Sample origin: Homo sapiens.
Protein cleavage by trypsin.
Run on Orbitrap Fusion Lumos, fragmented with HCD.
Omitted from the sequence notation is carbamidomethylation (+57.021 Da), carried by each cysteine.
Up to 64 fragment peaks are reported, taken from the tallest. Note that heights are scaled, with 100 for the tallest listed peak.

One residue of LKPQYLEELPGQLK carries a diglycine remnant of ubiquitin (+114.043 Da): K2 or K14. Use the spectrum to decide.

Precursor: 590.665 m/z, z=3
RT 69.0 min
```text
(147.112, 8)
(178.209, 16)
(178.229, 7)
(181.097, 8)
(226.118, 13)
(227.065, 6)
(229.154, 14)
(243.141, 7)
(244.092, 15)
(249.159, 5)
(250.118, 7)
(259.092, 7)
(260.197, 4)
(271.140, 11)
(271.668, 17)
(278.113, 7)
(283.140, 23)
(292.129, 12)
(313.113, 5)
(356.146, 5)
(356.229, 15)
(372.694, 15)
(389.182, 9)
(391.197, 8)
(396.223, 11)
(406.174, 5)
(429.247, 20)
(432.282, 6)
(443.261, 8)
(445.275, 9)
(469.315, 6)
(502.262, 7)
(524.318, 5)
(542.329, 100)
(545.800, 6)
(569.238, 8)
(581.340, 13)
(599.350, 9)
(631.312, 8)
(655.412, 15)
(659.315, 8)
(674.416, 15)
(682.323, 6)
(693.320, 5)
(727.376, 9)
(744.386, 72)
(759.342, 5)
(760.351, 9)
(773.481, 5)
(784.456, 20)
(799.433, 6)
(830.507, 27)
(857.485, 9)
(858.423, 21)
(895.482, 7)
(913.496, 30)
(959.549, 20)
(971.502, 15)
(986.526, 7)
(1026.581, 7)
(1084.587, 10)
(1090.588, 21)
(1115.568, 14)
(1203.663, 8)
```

LK[+114.0429]PQYLEELPGQLK, modified at K2. What is seen for y5 at 542.329, y7 at 784.456 and y8 at 913.496 fits K2 and does not fit K14.

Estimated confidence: 0.99
Peaks accounted for: y5 at 542.329; y8 at 913.496; internal PGQ at 283.140; y7 at 784.456; b6^2+ at 429.247; y5^2+ at 271.668; b2 at 356.229; y6 at 655.412; b8 at 1115.568; b4 at 581.340; internal LPGQ at 396.223; b5-NH3 at 727.376; internal PQYLEE at 760.351; y4 at 445.275; internal PQY at 389.182; b6 at 857.485; y1 at 147.112; b7 at 986.526; y8-H2O at 895.482; internal PQYL at 502.262; y9 at 1026.581; y2 at 260.197